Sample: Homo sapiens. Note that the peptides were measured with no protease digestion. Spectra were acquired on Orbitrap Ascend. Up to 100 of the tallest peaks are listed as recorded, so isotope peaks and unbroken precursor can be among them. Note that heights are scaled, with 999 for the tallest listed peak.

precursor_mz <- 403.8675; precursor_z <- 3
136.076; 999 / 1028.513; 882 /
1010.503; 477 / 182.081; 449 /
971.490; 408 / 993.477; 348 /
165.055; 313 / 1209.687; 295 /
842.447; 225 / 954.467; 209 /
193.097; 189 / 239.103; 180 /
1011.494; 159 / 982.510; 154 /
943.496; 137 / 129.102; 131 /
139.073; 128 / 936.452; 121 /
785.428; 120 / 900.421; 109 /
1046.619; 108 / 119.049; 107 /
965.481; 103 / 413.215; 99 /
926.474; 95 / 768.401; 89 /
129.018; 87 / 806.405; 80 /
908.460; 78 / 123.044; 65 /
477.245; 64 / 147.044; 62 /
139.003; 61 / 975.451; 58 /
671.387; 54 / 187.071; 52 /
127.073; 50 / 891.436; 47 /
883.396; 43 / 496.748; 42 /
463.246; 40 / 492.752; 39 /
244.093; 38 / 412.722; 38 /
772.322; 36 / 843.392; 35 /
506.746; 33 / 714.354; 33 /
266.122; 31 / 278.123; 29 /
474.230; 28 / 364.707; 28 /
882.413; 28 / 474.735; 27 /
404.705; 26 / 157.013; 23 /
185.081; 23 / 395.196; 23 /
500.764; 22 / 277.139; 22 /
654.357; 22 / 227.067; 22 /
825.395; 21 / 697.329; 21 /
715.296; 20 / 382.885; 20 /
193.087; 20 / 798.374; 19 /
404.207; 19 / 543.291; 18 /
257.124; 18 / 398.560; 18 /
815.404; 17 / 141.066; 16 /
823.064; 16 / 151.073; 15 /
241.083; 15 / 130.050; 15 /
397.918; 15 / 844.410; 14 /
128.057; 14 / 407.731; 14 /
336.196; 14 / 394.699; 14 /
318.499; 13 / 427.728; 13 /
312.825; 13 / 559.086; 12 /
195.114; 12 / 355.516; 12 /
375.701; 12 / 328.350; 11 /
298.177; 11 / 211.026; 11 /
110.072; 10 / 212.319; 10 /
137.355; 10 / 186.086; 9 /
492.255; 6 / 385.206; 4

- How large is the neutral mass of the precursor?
  1208.581 Da. Working: subtract the proton mass 1.00728 from the m/z, then multiply by 3.

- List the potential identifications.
  KKREENGEGY (confidence 0.99)

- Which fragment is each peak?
  182.08: y1
239.10: y2
129.10: b2++
671.39: b5
336.20: b5++
785.43: b6
842.45: b7
971.49: b8
1028.51: b9
654.36: b5-NH3
768.40: b6-NH3
412.72: b7-H2O++
413.22: b7-NH3++
954.47: b8-NH3
477.25: b8-H2O++
1010.50: b9-H2O
1011.49: b9-NH3
943.50: a8
187.07: int GE
244.09: int EN
543.29: int KREE
136.08: imm(Y)

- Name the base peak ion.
  m/z 136.076 is assigned as imm(Y), that is, the immonium ion of tyrosine.

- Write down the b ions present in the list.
  b2, b5, b6, b7, b8 and b9.

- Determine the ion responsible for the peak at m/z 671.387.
  m/z 671.387 is identified as b5, representing the first 5 residues (KKREE), charge 1+.

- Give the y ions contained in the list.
  y1 and y2.